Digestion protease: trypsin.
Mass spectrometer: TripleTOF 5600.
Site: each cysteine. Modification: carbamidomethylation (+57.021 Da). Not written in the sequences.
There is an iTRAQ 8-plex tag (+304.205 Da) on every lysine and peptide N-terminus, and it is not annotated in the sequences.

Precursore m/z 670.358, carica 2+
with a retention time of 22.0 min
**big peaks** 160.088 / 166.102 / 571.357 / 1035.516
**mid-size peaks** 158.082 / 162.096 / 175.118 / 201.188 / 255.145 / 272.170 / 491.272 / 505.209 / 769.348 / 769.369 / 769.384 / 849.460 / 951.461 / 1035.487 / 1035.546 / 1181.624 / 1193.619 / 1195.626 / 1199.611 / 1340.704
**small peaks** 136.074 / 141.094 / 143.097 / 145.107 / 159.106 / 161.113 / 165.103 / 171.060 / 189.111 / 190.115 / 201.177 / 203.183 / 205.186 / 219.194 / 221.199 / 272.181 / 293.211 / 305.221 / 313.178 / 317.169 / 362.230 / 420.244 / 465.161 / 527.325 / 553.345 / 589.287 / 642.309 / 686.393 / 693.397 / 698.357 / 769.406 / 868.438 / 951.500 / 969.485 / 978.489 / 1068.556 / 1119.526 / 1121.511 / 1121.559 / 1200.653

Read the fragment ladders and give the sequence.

Converting the precursor at m/z 670.358 (2+) to neutral mass gives 1338.701 Da.

y ladder, starting at 19.018 for water plus a proton, read from the C-terminus:
y1 175.118: +156.100 = R
y2 272.170: +97.052 = P
y? 571.357: +299.187 = an unassigned stretch
y? 686.393: +115.036 = D
y? 849.460: +163.067 = Y
y? 978.489: +129.029 = E
From the final y ion to the full peptide (MH+): 361.22 = G with the terminal +304.21

b series, reading in from the N-terminus, initial value a proton (1.007):
b1 362.230: +361.223 = G with the terminal +304.21
b2 491.272: +129.042 = E
b4 769.369: +278.097 = a gap (could be D + Y, or F + M, in either order)
b5 868.438: +99.069 = V
b6 969.485: +101.047 = T
b7 1068.556: +99.071 = V
Last b ion to MH+ minus water: 253.14 = a gap (could be P + R, in either order)

The peptide assignment is GEYDVTVPR, for which the calculated mass is 1338.709 Da.

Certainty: 99%
Explained peaks:
- y(5), 571.36
- b(4), 769.37
- y(2)-NH3, 255.15
- y(7), 849.46
- y(2), 272.17
- b(6)-H2O, 951.46
- b(2), 491.27
- y(1), 175.12
- y(6), 686.39
- y(8), 978.49
- b(5), 868.44
- b(1), 362.23
- b(6), 969.49
- y(5)-H2O, 553.35
- b(7), 1068.56
- imm(Y), 136.07